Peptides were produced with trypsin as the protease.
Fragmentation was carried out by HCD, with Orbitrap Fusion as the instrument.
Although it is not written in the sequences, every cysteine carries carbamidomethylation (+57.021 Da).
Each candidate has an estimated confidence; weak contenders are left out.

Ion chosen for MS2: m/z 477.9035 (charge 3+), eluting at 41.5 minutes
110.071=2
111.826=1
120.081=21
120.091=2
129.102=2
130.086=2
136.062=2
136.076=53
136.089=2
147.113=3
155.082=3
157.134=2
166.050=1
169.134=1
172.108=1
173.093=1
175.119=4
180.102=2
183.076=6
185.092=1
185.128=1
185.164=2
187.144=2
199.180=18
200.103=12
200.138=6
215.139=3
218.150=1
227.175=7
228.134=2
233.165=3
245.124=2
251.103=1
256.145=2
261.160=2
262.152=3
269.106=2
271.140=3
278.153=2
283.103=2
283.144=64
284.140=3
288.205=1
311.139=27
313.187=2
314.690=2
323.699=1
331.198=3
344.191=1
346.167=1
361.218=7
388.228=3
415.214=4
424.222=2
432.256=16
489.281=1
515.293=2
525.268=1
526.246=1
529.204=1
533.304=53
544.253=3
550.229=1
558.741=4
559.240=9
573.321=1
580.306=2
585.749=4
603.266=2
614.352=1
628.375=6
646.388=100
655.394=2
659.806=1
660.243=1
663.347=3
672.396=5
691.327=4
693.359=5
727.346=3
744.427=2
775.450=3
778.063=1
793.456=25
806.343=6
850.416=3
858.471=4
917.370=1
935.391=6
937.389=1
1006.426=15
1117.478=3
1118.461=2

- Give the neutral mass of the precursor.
  Computed: 1430.689 Da. Method: (m/z − 1.00728) × 3.

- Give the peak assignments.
  147.113 = y1 +K | 278.153 = y2 +M | 415.214 = y3 +H | 544.253 = y4 +E | 691.327 = y5 +F | 346.167 = y5++ | 806.343 = y6 +D | 935.391 = y7 +E | 1006.426 = y8 +A | 603.266 = y10++ +AQ | 659.806 = y11++ +L | 227.175 = b2 +LL | 129.102 = y1-H2O | 130.086 = y1-NH3 | 526.246 = y4-H2O | 917.370 = y7-H2O | 1117.478 = y9-NH3 | 558.741 = y9-H2O++ | 559.240 = y9-NH3++ | 199.180 = a2 | 110.071 = imm H | 120.081 = imm F

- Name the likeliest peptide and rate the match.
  {"LLAQAEDFEHMK": "99%"}

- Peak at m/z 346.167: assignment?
  That's y5++ at m/z 346.167, in other words the last 5 residues (FEHMK), charge 2+.

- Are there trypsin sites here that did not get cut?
  None were missed.

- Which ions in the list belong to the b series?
  b2.

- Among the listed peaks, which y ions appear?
  y1, y2, y3, y4, y5, y6, y7, y8, y10 and y11.